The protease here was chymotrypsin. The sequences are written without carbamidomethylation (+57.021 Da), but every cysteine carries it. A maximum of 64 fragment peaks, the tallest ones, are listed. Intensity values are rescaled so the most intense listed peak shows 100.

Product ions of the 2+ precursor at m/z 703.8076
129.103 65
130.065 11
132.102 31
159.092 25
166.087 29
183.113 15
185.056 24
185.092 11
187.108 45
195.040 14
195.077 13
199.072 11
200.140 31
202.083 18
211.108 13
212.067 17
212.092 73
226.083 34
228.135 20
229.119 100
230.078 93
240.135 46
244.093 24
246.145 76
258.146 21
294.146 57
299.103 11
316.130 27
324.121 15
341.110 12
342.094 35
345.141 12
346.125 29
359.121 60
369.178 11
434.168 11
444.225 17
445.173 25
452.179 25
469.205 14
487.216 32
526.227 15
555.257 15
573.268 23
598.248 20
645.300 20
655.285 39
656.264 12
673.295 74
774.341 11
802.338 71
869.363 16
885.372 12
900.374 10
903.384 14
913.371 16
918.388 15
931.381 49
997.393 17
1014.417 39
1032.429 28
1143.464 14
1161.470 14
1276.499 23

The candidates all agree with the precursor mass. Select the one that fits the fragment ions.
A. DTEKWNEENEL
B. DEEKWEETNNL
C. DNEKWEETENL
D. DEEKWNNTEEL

C fits best. The matched b and y ions number 5 for A, 3 for B, 10 for C and 2 for D.

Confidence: 99%
Explained peaks: 229.119: y2-17, 230.078: b2, 246.145: y2, 673.295: b5, 802.338: b6, 359.121: b3, 931.381: b7, 240.135: internal EK-18, 1014.417: b8-18, 655.285: b5-18, 342.094: b3-17, 226.083: internal NE-18, 487.216: b4, 132.102: y1, 1032.429: b8, 316.130: internal WE, 159.092: Imm-W, 445.173: internal WEE, 244.093: internal NE, 573.268: internal EKWE, 258.146: internal EK, 228.135: y2-18, 645.300: a5, 202.083: a2, 444.225: internal EKW, 212.067: b2-18, 913.371: b7-18, 1161.470: b9, 1143.464: b9-18, 469.205: b4-18, 903.384: y7-17, 345.141: internal TEN, 341.110: b3-18, 656.264: b5-17, 774.341: a6